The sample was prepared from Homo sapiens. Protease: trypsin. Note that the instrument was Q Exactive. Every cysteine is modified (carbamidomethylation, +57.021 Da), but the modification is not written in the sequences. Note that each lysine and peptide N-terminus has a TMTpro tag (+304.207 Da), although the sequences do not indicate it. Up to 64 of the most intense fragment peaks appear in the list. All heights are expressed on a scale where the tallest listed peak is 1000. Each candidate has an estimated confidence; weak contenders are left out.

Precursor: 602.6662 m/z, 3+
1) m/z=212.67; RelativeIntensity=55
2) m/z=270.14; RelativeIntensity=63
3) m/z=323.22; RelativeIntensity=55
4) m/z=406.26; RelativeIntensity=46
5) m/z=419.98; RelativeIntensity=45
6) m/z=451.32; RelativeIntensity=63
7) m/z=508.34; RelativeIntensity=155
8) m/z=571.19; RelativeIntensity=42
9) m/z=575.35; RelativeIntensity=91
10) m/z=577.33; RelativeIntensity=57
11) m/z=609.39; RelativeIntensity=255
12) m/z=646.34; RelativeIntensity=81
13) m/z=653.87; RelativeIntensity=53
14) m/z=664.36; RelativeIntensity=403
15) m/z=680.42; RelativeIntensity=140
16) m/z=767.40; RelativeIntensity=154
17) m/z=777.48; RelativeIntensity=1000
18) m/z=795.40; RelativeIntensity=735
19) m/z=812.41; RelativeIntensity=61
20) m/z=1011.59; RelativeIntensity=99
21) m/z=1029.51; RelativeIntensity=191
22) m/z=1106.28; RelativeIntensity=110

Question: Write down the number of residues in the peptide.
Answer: 12 residues in total.

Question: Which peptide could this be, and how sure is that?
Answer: TGNSMPHPATGK (very high)

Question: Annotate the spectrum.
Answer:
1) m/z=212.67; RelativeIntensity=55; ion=?
2) m/z=270.14; RelativeIntensity=63; ion=int(PAT)
3) m/z=323.22; RelativeIntensity=55; ion=?
4) m/z=406.26; RelativeIntensity=46; ion=b1
5) m/z=419.98; RelativeIntensity=45; ion=?
6) m/z=451.32; RelativeIntensity=63; ion=y1
7) m/z=508.34; RelativeIntensity=155; ion=y2
8) m/z=571.19; RelativeIntensity=42; ion=?
9) m/z=575.35; RelativeIntensity=91; ion=?
10) m/z=577.33; RelativeIntensity=57; ion=b3
11) m/z=609.39; RelativeIntensity=255; ion=y3
12) m/z=646.34; RelativeIntensity=81; ion=b4-H2O
13) m/z=653.87; RelativeIntensity=53; ion=?
14) m/z=664.36; RelativeIntensity=403; ion=b4
15) m/z=680.42; RelativeIntensity=140; ion=y4
16) m/z=767.40; RelativeIntensity=154; ion=a5
17) m/z=777.48; RelativeIntensity=1000; ion=y5
18) m/z=795.40; RelativeIntensity=735; ion=b5
19) m/z=812.41; RelativeIntensity=61; ion=?
20) m/z=1011.59; RelativeIntensity=99; ion=y7
21) m/z=1029.51; RelativeIntensity=191; ion=b7
22) m/z=1106.28; RelativeIntensity=110; ion=?

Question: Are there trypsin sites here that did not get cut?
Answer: None.

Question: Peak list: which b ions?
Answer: b1, b3, b4, b5 and b7.